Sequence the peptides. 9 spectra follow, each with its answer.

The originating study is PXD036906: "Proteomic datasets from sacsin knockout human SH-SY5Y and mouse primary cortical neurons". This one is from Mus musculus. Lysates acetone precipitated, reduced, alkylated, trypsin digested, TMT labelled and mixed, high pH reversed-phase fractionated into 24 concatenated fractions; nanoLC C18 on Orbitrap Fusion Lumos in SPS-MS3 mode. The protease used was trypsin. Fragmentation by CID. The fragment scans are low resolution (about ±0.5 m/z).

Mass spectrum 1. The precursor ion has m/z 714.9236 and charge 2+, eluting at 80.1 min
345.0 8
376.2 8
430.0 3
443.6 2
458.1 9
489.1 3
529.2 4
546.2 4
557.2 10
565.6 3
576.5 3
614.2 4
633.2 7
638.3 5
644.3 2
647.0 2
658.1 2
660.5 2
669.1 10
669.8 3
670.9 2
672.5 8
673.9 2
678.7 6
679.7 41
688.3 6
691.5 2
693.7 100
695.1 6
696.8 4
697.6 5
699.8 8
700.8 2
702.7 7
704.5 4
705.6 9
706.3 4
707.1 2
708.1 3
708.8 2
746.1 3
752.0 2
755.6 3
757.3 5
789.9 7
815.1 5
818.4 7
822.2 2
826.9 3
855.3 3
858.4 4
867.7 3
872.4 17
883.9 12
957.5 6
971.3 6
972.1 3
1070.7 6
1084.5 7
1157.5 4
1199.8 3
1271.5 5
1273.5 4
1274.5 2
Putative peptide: [TMT6plex]-DLVGPFVLSPR, almost certain
Molecular formula: C64[13C]4H110N15[15N]O17 | Mass error: -0.9 ppm | Intensity explained: 19% | Bonds covered: 7 of 10 | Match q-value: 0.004 | Source protein: NAD-dependent protein deacetylase sirtuin-3 (Sirt3, Q8R104) | Observed mass: 1427.833 Da
Annotated peaks:
y8	872.4
y10 +LV	1084.5
b1 +[TMT6plex]-D	345.0
b2 +L	458.1
b3 +V	557.2
b4 +G	614.2
b6 +PF	858.4
b7 +V	957.5
b9 +LS	1157.5
y8-NH3	855.3
a3	529.2
p-H2O^2+	705.6

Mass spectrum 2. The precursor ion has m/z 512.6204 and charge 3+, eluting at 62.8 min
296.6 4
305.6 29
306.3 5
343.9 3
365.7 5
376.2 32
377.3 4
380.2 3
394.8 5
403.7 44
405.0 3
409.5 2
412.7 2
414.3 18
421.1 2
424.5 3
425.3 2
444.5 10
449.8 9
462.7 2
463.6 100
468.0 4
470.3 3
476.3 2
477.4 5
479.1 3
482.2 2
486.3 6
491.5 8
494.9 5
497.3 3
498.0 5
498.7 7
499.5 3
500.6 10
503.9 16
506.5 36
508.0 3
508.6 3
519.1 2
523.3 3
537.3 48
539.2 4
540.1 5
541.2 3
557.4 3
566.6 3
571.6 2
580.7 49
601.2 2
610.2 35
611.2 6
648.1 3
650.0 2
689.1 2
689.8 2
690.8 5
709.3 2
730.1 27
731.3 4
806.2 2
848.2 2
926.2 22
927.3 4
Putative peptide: [TMT6plex]-QNEEPVFSK[TMT6plex], almost certain
Molecular formula: C63[13C]8H112N14[15N]2O21 | Mass error: -0.2 ppm | Intensity explained: 71% | Bonds covered: 6 of 8 | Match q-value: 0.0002 | Source protein: A-type potassium channel modulatory protein DPP6 (Dpp6, Q9Z218) | Observed mass: 1534.839 Da
Annotated peaks:
y1 +K[TMT6plex]	376.2
y3 +FS	610.2
y3^2+	305.6
y4 +V	709.3
y5 +P	806.2
y5^2+	403.7
b3 +[TMT6plex]-QNE	601.2
b4 +E	730.1
b5^2+ +P	414.3
b6 +V	926.2
b6^2+	463.6
b7^2+ +F	537.3
b8^2+ +S	580.7
p-H2O^3+	506.5
y1 iso1	377.3
y3 iso1	611.2
b4 iso1	731.3
b6 iso1	927.3

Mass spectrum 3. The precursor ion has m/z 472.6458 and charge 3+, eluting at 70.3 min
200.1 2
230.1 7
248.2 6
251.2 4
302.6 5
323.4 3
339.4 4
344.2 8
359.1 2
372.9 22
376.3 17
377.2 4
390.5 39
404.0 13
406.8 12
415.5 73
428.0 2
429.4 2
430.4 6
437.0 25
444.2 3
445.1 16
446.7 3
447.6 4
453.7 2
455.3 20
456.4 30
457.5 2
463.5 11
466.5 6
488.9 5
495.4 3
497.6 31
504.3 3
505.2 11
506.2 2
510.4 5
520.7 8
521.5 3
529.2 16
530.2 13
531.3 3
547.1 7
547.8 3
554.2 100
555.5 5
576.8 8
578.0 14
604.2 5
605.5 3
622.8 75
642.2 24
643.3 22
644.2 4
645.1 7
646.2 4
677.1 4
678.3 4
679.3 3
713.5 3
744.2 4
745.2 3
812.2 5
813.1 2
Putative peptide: [TMT6plex]-TVLLGVVEK[TMT6plex], highly likely
Molecular formula: C60[13C]8H120N12[15N]2O17 | Mass error: -0.7 ppm | Intensity explained: 11% | Bonds covered: 5 of 8 | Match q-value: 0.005 | Observed mass: 1414.916 Da
Annotated peaks:
y1 +K[TMT6plex]	376.3
y2 +E	505.2
b2 +[TMT6plex]-TV	430.4
b5 +LLG	713.5
b6^2+ +V	406.8
b7^2+ +V	456.4
y1 iso1	377.2
y2 iso1	506.2

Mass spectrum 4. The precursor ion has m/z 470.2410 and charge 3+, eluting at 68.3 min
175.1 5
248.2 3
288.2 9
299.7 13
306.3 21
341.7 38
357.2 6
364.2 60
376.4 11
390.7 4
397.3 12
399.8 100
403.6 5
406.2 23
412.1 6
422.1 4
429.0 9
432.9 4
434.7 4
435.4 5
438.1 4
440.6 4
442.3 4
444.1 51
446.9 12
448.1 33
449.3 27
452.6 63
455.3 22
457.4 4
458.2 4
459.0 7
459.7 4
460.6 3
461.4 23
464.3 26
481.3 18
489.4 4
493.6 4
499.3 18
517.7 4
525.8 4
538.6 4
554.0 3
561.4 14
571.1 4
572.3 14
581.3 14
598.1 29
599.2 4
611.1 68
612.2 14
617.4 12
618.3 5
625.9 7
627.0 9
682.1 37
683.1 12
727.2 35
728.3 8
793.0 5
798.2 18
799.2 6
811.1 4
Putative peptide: [TMT6plex]-GPDVEAYC[Carbamidomethyl]LR, almost certain
Molecular formula: C58[13C]4H98N15[15N]O19S | Mass error: -0.5 ppm | Intensity explained: 61% | Bonds covered: 7 of 9 | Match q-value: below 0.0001 | Source protein: Transmembrane protein 9B (Tmem9b, Q9JJR8) | Observed mass: 1407.701 Da
Annotated peaks:
y1 +R	175.1
y2 +L	288.2
y3 +C[Carbamidomethyl]	448.1
y4 +Y	611.1
y4^2+	306.3
y5 +A	682.1
y5^2+	341.7
y6 +E	811.1
y6^2+	406.2
b3 +[TMT6plex]-GPD	499.3
b4 +V	598.1
b4^2+	299.7
b5 +E	727.2
b5^2+	364.2
b6 +A	798.2
b6^2+	399.8
b7^2+ +Y	481.3
b8^2+ or y9^2+	561.4
p-H2O^3+	464.3
b4 iso1	599.2
y4 iso1	612.2
y5 iso1	683.1
b5 iso1	728.3
b6 iso1	799.2

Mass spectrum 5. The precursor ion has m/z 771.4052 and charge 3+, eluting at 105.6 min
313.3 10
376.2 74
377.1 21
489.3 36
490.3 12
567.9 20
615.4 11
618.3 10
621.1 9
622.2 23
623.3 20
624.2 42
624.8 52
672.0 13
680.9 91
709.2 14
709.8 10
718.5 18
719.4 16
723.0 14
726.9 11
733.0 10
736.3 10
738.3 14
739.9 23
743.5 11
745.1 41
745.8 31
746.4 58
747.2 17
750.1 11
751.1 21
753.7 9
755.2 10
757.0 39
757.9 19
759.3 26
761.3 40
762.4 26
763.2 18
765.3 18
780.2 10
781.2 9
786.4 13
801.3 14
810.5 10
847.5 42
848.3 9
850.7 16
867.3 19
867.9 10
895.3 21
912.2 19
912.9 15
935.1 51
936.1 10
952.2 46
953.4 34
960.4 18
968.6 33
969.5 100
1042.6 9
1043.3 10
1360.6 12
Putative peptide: [TMT6plex]-ATGYPQTEGLLGDC[Carbamidomethyl]MLK[TMT6plex], almost certain
Molecular formula: C95[13C]8H168N22[15N]2O31S2 | Mass error: -0.9 ppm | Intensity explained: 41% | Bonds covered: 9 of 16 | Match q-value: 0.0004 | Source protein: Endophilin-A3 (Sh3gl3, Q62421) | Observed mass: 2311.194 Da
Annotated peaks:
y1 +K[TMT6plex]	376.2
y2 +L	489.3
y4 +C[Carbamidomethyl]M	780.2
y5 +D	895.3
y6 +G	952.2
y9^2+ +GLL	618.3
b4	622.2
b9^2+	567.9
b10^2+ +L	624.8
b11 +L	1360.6
b11^2+	680.9
b12^2+ +G	709.2
b15^2+ +DC[Carbamidomethyl]M	912.2
b16^2+ +L	969.5
b10-H2O^2+	615.4
b11-H2O^2+	672.0
y1 iso1	377.1
y2 iso1	490.3
y6 iso1	953.4

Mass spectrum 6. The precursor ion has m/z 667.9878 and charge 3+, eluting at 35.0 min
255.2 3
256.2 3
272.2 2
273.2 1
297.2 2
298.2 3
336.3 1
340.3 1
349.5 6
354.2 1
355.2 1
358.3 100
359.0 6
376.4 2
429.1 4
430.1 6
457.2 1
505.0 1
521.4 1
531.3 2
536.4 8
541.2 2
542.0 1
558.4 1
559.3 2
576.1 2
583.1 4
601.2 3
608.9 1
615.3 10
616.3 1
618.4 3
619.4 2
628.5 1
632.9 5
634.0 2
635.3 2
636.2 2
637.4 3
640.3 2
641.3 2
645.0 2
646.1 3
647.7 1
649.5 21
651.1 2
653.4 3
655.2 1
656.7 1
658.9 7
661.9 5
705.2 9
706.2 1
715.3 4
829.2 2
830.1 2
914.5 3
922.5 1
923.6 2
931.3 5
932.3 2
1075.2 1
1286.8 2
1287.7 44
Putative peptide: [TMT6plex]-DAC[Carbamidomethyl]EPESGPDPSTVRR, almost certain
Molecular formula: C78[13C]4H133N24[15N]O31S | Mass error: -0.4 ppm | Intensity explained: 63% | Bonds covered: 6 of 15 | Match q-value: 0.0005 | Source protein: Protein bassoon (Bsn, O88737) | Observed mass: 2000.942 Da
Annotated peaks:
y3 +VRR	430.1
y5 +ST	618.4
y6 +P	715.3
y10^2+	536.4
y12^2+ +PE	649.5
b4	705.2
b6 +PE	931.3
b10	1287.7
b15^2+	914.5
y12-H2O^2+	640.3
y6^2+ or y10^3+	358.3
b4 iso1	706.2
b6 iso1	932.3

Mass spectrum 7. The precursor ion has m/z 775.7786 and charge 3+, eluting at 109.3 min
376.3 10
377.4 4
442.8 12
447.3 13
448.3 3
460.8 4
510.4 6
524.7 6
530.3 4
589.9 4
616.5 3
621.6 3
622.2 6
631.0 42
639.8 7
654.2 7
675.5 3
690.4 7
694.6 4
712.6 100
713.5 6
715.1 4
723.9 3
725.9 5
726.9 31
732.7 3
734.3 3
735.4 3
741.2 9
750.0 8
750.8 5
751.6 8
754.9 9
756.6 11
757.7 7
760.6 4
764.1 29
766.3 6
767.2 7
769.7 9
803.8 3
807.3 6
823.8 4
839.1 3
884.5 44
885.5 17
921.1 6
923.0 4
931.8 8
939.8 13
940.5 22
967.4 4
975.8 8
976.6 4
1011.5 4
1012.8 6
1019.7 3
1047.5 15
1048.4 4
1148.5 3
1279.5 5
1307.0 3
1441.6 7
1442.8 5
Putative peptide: [TMT6plex]-NTTFNIVGTTYPINLAK[TMT6plex], highly likely
Molecular formula: C101[13C]8H175N23[15N]2O30 | Mass error: -0.3 ppm | Intensity explained: 49% | Bonds covered: 7 of 16 | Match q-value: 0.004 | Source protein: Gamma-aminobutyric acid receptor subunit alpha-3 (Gabra3, P26049) | Observed mass: 2324.314 Da
Annotated peaks:
y1 +K[TMT6plex]	376.3
y2 +A	447.3
y6	884.5
y6^2+	442.8
y7 +Y	1047.5
y8 +T	1148.5
b5	807.3
b7 +IV	1019.7
b10^2+ +GTT	639.8
b11 +Y	1441.6
b15^2+	939.8
b10-H2O^2+	631.0
b11-H2O^2+	712.6
y2 iso1	448.3
y6 iso1	885.5
y7 iso1	1048.4

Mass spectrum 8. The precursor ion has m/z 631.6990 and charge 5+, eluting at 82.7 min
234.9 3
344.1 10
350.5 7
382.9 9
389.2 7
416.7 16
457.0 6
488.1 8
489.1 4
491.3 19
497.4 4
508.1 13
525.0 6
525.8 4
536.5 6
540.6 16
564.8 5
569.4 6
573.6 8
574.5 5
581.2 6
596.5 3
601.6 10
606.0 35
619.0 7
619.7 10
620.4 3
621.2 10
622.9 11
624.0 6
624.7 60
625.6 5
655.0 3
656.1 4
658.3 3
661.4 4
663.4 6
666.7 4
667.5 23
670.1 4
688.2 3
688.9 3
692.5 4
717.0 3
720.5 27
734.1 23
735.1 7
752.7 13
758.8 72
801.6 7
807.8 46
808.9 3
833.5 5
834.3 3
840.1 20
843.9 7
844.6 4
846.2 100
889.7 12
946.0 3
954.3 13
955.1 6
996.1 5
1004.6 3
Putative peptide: [TMT6plex]-NFQDFDC[Carbamidomethyl]QEHDIETPHGMVHVTIR, almost certain
Molecular formula: C133[13C]4H205N38[15N]O43S2 | Mass error: -0.4 ppm | Intensity explained: 53% | Bonds covered: 10 of 23 | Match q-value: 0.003 | Source protein: Protein NDRG3 (Ndrg3, Q9QYF9) | Observed mass: 3153.459 Da
Annotated peaks:
y3 +TIR	389.2
y4 +V	488.1
y12^2+	688.9
y18^3+	720.5
y19^3+ +D	758.8
y20^3+ +F	807.8
y21^3+ +D	846.2
b1 +[TMT6plex]-N	344.1
b2 +F	491.3
b4 +QD	734.1
b13^2+	954.3
y16^3+ or y11^2+	624.7
b12^2+ or b20^3+	889.7
b4 iso1	735.1

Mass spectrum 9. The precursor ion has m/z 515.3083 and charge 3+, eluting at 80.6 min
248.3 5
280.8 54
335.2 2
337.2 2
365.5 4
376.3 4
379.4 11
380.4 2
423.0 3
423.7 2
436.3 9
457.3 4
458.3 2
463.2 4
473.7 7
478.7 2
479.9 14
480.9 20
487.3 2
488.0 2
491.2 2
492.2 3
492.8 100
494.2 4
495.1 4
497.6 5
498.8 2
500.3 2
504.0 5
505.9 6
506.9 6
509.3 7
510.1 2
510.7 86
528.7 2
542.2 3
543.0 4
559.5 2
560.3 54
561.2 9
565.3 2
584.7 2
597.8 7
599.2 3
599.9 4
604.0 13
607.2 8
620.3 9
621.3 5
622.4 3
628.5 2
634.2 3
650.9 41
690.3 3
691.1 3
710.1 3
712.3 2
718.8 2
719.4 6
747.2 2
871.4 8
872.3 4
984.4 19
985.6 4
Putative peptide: [TMT6plex]-TPGTDLGLPSK[TMT6plex], almost certain
Molecular formula: C63[13C]8H120N14[15N]2O21 | Mass error: +0.5 ppm | Intensity explained: 48% | Bonds covered: 6 of 10 | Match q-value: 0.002 | Source protein: FYVE, RhoGEF and PH domain-containing protein 4 (Fgd4, Q91ZT5) | Observed mass: 1542.903 Da
Annotated peaks:
y1 +K[TMT6plex]	376.3
y2 +S	463.2
y3 +P	560.3
y3^2+	280.8
y7^2+	479.9
y10^2+ +PGT	607.2
b7	871.4
b7^2+	436.3
b8 +L	984.4
b8^2+	492.8
a3	457.3
y3 iso1	561.2
b7 iso1	872.3
b8 iso1	985.6